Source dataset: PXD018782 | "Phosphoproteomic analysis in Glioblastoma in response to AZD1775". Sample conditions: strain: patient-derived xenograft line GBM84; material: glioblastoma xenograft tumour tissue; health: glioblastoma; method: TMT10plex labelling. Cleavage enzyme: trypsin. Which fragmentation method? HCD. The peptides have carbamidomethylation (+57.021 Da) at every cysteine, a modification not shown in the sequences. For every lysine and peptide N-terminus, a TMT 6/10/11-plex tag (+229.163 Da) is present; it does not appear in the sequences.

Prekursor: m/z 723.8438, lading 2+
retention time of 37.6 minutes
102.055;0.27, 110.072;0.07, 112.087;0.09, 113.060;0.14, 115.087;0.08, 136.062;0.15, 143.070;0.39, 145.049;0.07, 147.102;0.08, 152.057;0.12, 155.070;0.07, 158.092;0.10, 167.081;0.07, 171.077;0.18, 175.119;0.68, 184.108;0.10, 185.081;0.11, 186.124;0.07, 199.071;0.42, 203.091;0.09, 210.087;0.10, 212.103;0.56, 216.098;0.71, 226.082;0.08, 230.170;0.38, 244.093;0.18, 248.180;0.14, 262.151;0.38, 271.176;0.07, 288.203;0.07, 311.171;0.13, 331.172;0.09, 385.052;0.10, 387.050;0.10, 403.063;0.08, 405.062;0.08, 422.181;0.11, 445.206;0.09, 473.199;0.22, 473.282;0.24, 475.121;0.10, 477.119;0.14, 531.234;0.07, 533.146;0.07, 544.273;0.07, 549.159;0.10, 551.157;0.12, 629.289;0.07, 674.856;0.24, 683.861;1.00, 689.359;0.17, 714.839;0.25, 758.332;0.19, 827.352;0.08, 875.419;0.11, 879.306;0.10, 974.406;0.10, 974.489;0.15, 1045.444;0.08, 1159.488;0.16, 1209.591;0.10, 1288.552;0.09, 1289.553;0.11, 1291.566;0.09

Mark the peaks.
  175.119 y1 +R
  288.203 y2 +I
  473.282 y4 +AN
  689.359 y6 +SE
  875.419 y8 +GE
  974.489 y9 +V
  473.199 b1 +Y[Phospho]
  629.289 b3 +VG
  758.332 b4 +E
  974.406 b6 +SE
  1045.444 b7 +A
  1159.488 b8 +N
  158.092 y1-NH3
  271.176 y2-NH3
  827.352 b5-H2O
  445.206 a1
  544.273 a2
  674.856 precursor-H3PO4++
  714.839 precursor-H2O++
  102.055 imm. E
  112.087 imm. R-NH3
  230.170 whole tag

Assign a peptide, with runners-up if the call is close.
Y[Phospho]VGESEANIR
Conf.: 99%
Alternatives: n/a

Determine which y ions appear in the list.
y1, y2, y4, y6, y8 and y9.